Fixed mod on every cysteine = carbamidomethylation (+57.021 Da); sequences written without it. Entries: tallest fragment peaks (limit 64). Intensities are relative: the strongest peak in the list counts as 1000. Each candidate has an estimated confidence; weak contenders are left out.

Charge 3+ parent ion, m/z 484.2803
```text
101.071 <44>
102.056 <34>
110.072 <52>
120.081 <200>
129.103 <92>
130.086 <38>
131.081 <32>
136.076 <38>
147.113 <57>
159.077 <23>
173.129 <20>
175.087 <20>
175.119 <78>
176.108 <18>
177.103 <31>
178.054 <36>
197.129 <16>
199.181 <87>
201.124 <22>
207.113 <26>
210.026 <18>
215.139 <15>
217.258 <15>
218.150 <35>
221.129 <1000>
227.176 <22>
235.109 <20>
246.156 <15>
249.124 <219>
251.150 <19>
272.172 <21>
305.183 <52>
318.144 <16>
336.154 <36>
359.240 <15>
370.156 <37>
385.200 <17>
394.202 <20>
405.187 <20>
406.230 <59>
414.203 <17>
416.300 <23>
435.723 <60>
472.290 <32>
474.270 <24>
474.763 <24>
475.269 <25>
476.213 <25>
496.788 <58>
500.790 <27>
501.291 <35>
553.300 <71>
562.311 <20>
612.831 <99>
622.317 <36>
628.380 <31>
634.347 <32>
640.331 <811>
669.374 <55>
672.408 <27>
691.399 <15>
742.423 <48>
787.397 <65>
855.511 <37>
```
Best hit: IITMHINPDKIR
Confidence: firm, 99%
Mods: none; Molecular formula: C64H111N19O17S; Precursor error: +4.5 ppm; Share of listed intensity explained: 16%; Bonds covered: 9 of 11; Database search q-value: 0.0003; Neutral mass: 1449.819 Da
Peak assignments:
110.072 imm. H
175.119 y1
199.181 a2
227.176 b2
416.300 y3
496.788 y8²⁺
553.300 y9-H2O²⁺
562.311 y9²⁺
612.831 y10²⁺
628.380 y5
669.374 y11²⁺
691.399 b6-H2O
742.423 y6
855.511 y7

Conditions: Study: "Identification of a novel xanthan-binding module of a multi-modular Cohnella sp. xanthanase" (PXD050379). The sample was taken from Cohnella sp. Conditions of this sample: strain: 56 VKM B-36720; genome: JAZDQE000000000; material: culture supernatant (secretome); extract: in-gel tryptic digest. The peptides result from digestion with trypsin. Data were collected with HCD fragmentation on Q Exactive HF.